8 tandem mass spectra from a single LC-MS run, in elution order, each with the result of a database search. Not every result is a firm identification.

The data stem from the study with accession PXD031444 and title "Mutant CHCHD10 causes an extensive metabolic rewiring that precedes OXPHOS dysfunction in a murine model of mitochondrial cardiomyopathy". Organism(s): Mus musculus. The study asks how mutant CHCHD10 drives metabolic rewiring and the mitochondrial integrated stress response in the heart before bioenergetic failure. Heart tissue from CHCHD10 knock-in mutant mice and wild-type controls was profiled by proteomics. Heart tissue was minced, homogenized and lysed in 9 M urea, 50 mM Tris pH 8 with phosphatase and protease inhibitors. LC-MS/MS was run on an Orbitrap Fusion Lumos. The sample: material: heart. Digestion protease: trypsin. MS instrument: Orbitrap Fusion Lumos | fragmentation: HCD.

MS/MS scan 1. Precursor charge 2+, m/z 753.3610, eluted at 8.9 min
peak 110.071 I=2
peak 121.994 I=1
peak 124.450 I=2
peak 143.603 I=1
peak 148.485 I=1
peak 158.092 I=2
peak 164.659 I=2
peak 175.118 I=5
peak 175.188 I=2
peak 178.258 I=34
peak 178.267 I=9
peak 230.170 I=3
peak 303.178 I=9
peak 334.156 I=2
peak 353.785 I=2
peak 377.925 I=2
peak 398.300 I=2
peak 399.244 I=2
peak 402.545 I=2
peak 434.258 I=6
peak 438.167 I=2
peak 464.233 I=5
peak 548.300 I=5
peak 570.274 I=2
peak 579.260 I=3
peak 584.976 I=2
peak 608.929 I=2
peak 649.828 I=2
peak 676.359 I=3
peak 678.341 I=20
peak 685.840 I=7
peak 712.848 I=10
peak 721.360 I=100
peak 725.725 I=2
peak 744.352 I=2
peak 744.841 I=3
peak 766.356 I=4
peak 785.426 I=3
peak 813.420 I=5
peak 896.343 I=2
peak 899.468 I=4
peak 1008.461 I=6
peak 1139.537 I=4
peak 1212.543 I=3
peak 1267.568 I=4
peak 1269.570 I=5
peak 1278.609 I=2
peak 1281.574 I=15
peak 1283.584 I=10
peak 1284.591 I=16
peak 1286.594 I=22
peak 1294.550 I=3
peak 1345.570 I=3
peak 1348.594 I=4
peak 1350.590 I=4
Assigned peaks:
721.360	parent-CH4SO^2
303.178	y(2)
434.258	b(1)
1008.461	y(8)-CH4SO
464.233	b(5)^2
175.118	y(1)
548.300	b(2)
813.420	b(4)
766.356	y(6)-CH4SO
1139.537	b(7)-CH4SO
785.426	a(4)
744.841	parent-NH3^2
579.260	y(4)
676.359	b(3)
744.352	parent-H2O^2
158.092	y(1)-NH3
110.071	immonium H
Possible sequences:
1. [TMTpro]-ENQHNM[Oxidation]EQR | probable, 90%
Modifications: a TMTpro tag on the N-terminus and oxidation on M6 | Bond coverage: 7 of 8

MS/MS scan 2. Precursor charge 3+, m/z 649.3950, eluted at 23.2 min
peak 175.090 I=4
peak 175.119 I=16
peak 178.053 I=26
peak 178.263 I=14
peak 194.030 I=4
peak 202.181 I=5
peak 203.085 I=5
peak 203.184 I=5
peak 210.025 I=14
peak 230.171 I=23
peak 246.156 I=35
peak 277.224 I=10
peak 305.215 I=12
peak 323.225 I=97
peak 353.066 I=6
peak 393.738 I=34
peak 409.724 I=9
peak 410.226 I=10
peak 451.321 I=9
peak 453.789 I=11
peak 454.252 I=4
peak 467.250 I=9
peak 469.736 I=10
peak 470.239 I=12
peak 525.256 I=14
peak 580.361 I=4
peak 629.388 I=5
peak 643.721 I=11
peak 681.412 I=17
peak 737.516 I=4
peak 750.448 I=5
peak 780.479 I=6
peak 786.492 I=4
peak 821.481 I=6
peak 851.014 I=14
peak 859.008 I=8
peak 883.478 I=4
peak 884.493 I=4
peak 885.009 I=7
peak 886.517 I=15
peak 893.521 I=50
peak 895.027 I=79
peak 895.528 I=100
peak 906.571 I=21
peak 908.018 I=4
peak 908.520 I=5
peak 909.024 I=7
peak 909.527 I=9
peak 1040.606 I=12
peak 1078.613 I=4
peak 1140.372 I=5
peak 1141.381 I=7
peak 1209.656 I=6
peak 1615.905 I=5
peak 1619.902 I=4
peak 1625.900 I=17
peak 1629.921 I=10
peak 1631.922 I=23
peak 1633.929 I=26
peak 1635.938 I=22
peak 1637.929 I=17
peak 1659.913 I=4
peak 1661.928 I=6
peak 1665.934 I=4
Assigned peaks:
246.156	y(2)
906.571	y(5)
175.119	y(1)
851.014	b(7)^2
1040.606	b(4)
305.215	intact tag
643.721	parent-NH3^3
453.789	y(5)^2
1209.656	y(8)
737.516	b(1)
786.492	b(6)^2
1078.613	y(7)
Possible sequences:
1. [TMTpro]-K[TMTpro]MGDK[TMTpro]VEAR | secure, 99%
Modifications: a TMTpro tag on the N-terminus, a TMTpro tag on K1 and a TMTpro tag on K5 | Bond coverage: 6 of 8

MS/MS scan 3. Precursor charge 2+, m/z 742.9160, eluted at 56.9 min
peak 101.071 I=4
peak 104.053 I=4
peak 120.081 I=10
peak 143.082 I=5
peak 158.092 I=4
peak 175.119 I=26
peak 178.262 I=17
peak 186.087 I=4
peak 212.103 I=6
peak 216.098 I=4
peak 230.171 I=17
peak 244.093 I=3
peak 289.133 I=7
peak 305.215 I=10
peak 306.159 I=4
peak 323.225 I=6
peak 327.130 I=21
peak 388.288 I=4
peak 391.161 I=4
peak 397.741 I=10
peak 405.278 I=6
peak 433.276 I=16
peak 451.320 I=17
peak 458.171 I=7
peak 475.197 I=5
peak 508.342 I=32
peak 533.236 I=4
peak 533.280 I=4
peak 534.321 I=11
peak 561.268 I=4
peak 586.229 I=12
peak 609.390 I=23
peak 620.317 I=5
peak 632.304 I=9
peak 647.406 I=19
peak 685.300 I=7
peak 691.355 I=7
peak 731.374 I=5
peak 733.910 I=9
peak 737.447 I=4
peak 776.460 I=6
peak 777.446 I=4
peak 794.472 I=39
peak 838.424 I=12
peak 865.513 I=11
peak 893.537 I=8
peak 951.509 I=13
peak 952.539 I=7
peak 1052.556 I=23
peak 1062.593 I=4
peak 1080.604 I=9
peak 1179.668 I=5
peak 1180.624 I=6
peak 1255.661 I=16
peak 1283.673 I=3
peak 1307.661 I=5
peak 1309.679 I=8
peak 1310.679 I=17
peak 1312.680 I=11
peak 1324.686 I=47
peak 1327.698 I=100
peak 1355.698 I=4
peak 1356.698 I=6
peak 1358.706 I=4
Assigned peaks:
794.472	b(4)
175.119	y(1)
1052.556	y(9)
647.406	b(3)
433.276	b(1)
951.509	y(8)
838.424	y(7)
534.321	b(2)
865.513	b(5)
120.081	immonium F
305.215	intact tag
1080.604	b(7)
733.910	parent-H2O^2
289.133	y(2)-NH3
691.355	y(6)
952.539	b(6)
405.278	a(1)
776.460	b(4)-H2O
1179.668	b(8)
620.317	y(5)
1062.593	b(7)-H2O
158.092	y(1)-NH3
101.071	immonium Q
104.053	immonium M
777.446	b(4)-NH3
306.159	y(2)
Possible sequences:
1. [TMTpro]-QTLFASQVMR | secure, 99%
Modifications: a TMTpro tag on the N-terminus | Bond coverage: 9 of 9

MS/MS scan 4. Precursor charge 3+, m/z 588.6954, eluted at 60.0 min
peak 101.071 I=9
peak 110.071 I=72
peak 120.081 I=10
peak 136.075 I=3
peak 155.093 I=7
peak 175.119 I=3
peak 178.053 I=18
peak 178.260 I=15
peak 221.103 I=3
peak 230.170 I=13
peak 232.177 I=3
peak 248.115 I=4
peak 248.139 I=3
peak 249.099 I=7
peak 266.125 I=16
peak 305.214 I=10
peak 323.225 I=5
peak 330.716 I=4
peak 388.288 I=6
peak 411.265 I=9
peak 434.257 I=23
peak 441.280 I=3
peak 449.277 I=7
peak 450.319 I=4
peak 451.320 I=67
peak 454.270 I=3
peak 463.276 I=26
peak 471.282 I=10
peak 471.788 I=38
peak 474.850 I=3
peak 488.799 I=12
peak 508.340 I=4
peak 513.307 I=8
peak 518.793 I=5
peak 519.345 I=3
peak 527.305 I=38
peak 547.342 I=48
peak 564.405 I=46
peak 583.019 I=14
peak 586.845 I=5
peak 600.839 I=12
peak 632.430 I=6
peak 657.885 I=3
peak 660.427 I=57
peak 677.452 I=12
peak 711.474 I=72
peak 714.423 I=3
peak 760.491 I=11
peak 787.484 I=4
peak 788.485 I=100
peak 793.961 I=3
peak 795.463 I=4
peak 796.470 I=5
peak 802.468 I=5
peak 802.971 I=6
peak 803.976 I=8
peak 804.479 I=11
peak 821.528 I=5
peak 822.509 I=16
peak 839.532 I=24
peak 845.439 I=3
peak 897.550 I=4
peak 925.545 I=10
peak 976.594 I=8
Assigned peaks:
788.485	b(4)
110.071	immonium H
711.474	y(3)
451.320	y(1)
660.427	b(3)
547.342	b(2)
564.405	y(2)
527.305	b(6)^2
463.276	b(5)^2
839.532	y(4)
434.257	b(1)
266.125	QH internal
822.509	y(4)-NH3
583.019	parent-NH3^3
600.839	b(7)^2
488.799	y(5)^2
760.491	a(4)
925.545	b(5)
305.214	intact tag
120.081	immonium F
101.071	immonium Q
976.594	y(5)
632.430	a(3)
518.793	b(6)-NH3^2
897.550	a(5)
519.345	a(2)
454.270	b(5)-H2O^2
Possible sequences:
1. [TMTpro]-ELLQHQFLK[TMTpro] | secure, 99%
Modifications: a TMTpro tag on the N-terminus and a TMTpro tag on K9 | Bond coverage: 8 of 8

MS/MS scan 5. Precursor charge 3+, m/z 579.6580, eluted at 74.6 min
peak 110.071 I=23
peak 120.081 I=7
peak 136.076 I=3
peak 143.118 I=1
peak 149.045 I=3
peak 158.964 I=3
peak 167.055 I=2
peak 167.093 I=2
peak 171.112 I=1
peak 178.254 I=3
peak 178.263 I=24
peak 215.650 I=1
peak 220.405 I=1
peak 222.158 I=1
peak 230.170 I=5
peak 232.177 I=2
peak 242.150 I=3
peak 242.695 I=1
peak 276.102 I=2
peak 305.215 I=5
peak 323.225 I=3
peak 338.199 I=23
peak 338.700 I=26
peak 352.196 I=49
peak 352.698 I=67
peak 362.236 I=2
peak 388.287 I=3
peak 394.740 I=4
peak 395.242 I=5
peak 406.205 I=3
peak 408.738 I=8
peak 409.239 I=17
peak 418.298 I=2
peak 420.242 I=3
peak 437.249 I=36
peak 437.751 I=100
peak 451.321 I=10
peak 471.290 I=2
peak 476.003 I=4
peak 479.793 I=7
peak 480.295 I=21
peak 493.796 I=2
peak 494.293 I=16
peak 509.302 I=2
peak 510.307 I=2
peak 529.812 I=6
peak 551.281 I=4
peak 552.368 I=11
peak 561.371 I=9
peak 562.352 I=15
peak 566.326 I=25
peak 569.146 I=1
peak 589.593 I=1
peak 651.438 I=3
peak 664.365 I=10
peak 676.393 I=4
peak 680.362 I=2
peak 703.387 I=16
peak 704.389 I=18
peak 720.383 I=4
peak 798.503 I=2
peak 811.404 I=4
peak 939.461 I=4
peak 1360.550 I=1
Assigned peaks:
552.368	y(2)
451.321	y(1)
664.365	b(3)
120.081	immonium F
305.215	intact tag
811.404	b(4)
551.281	b(2)
939.461	b(5)
651.438	y(3)
420.242	b(1)
798.503	y(4)
Possible sequences:
1. [TMTpro]-DMLM[Oxidation]QFVTK[TMTpro] | probable, 90%
Modifications: a TMTpro tag on the N-terminus, oxidation on M4 and a TMTpro tag on K9 | Bond coverage: 8 of 8

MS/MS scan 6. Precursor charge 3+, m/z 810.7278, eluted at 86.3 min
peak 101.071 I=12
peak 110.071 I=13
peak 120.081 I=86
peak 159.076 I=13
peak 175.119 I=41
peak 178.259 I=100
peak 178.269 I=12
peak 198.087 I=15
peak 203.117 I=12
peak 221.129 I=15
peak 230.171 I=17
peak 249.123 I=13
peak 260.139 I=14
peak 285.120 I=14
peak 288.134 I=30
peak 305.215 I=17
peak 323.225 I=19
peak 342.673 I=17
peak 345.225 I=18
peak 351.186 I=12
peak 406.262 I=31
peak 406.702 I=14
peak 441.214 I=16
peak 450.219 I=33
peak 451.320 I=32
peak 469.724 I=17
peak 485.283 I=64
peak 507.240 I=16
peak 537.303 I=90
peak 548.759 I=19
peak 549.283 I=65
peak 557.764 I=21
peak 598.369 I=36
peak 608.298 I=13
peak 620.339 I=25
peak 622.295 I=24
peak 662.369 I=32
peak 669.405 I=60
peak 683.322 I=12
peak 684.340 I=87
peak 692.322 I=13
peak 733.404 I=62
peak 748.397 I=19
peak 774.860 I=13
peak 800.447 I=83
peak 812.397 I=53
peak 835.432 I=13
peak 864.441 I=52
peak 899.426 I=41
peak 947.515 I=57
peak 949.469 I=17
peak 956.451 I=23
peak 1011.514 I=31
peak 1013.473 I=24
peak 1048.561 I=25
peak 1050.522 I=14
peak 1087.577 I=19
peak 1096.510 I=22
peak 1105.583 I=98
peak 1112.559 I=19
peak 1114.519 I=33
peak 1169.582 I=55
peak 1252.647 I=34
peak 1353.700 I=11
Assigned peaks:
1105.583	y(11)-CH4SO
537.303	b(2)
684.340	b(3)
120.081	immonium F
800.447	y(8)-CH4SO
549.283	y(5)
485.283	y(5)-CH4SO
733.404	y(7)
669.405	y(7)-CH4SO
947.515	y(9)-CH4SO
1169.582	y(11)
812.397	b(4)
864.441	y(8)
899.426	b(5)
175.119	y(1)
598.369	y(6)-CH4SO
1252.647	y(12)-CH4SO
1114.519	b(8)
662.369	y(6)
406.262	b(1)
1011.514	y(9)
620.339	b(3)-CH4SO
1048.561	y(10)-CH4SO
1013.473	b(7)
956.451	b(6)
1096.510	b(8)-H2O
748.397	b(4)-CH4SO
1112.559	y(10)
345.225	y(3)
305.215	intact tag
949.469	b(7)-CH4SO
221.129	TF-CO internal
1050.522	b(8)-CH4SO
249.123	TF internal
835.432	b(5)-CH4SO
159.076	GT internal
101.071	immonium Q
1353.700	y(13)-CH4SO
Possible sequences:
1. [TMTpro]-TMM[Oxidation]QSGGTFGTFMAIGM[Oxidation]GIR | secure, 98%
Modifications: a TMTpro tag on the N-terminus, oxidation on M3 and oxidation on M17 | Bond coverage: 17 of 19

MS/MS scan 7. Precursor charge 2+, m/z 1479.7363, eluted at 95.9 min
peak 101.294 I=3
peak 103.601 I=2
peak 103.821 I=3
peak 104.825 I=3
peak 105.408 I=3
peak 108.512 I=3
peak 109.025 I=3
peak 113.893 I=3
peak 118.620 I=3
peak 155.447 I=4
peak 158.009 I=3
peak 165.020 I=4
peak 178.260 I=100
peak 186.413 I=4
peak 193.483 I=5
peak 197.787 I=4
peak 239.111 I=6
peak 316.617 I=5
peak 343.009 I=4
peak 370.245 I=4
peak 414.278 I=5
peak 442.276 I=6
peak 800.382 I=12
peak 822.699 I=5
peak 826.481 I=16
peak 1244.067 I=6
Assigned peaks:
826.481	y(8)
800.382	b(5)
442.276	b(1)
414.278	a(1)
Possible sequences:
1. [TMTpro]-HGGEDYVFSLLTGYC[Carbamidomethyl]EPPTGVSLR | uncertain, 60%

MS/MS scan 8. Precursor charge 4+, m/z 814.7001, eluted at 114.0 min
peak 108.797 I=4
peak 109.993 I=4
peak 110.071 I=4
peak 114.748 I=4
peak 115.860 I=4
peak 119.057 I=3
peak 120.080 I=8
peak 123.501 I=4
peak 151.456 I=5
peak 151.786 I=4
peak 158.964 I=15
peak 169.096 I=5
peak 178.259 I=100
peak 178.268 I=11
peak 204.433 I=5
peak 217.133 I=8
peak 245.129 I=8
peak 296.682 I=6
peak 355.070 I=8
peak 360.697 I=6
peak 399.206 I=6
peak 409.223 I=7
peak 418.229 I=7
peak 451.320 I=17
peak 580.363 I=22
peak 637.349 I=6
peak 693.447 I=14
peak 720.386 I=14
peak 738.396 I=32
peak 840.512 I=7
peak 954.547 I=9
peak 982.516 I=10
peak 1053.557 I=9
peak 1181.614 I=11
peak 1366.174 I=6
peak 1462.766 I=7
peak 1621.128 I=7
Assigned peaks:
738.396	b(5)
580.363	y(2)
451.320	y(1)
693.447	y(3)
720.386	b(5)-H2O
1181.614	b(9)
982.516	b(7)
1053.557	b(8)
245.129	PF internal
217.133	PF-CO internal
120.080	immonium F
840.512	y(4)
399.206	PGML internal
637.349	b(4)
169.096	PA internal
Possible sequences:
1. [TMTpro]-SGTSTPFAQPSPAAPGMLVVTNFLEK[TMTpro] | probable, 90%
Modifications: a TMTpro tag on the N-terminus and a TMTpro tag on K26 | Bond coverage: 9 of 25